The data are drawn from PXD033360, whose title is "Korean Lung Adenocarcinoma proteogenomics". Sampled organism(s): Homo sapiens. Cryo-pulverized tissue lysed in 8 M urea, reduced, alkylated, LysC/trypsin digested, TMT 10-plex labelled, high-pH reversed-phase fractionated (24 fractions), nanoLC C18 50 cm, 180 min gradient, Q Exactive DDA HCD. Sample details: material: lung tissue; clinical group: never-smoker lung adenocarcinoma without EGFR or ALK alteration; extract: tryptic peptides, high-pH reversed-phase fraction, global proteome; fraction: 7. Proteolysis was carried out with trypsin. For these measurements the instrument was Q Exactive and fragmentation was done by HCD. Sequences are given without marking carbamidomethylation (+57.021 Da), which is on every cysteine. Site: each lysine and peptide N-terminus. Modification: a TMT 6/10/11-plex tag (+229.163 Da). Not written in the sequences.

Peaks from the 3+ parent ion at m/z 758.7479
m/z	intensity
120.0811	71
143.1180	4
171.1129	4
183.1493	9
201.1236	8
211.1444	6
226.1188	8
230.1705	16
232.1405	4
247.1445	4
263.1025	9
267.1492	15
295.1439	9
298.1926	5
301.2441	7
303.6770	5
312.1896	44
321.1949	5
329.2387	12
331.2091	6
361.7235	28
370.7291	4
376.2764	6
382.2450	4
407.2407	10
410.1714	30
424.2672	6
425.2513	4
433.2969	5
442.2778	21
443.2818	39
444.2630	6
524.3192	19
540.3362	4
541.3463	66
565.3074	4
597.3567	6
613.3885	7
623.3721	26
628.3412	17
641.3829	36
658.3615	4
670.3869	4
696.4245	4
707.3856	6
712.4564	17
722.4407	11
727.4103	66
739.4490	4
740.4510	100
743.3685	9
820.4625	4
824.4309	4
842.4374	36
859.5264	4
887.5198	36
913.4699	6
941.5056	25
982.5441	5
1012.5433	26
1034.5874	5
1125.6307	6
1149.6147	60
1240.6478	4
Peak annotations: 331.2091 (y3) | 541.3463 (y5) | 670.3869 (y6) | 727.4103 (y7) | 842.4374 (y8) | 941.5056 (y9) | 1012.5433 (y10) | 1125.6307 (y11) | 1240.6478 (y12) | 329.2387 (b1) | 443.2818 (b2) | 540.3362 (b3) | 641.3829 (b4) | 740.4510 (b5) | 887.5198 (b6) | 1034.5874 (b7) | 1149.6147 (b8) | 524.3192 (y5-NH3) | 824.4309 (y8-H2O) | 623.3721 (b4-H2O) | 722.4407 (b5-H2O) | 301.2441 (a1) | 613.3885 (a4) | 712.4564 (a5) | 859.5264 (a6) | 143.1180 (int(AV-CO)) | 171.1129 (int(AV)) | 183.1493 (int(PL-CO)) | 201.1236 (int(TV)) | 211.1444 (int(PL)) | 247.1445 (int(VF)) | 263.1025 (int(FD)) | 267.1492 (int(FF-CO)) | 295.1439 (int(FF)) | 410.1714 (int(FFD)) | 424.2672 (int(PLGR)) | 120.0811 (F immonium) | 230.1705 (whole tag)
Interpretation: VNPTVFFDIAVDGEPLGRV
Confidence: confident
Modified residues: only the fixed ones; Formula: C102[13C]4H165N24[15N]O30; Theoretical neutral mass: 2273.2259 Da; Error: -1.8 ppm; Cleavages seen: 15 of 18; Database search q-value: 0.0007; Source protein: Peptidyl-prolyl cis-trans isomerase A (PPIA, P62937); Residues: 2-20; Neutral mass: 2273.222 Da; Residues the ladder does not order: P15-L16, G17-V19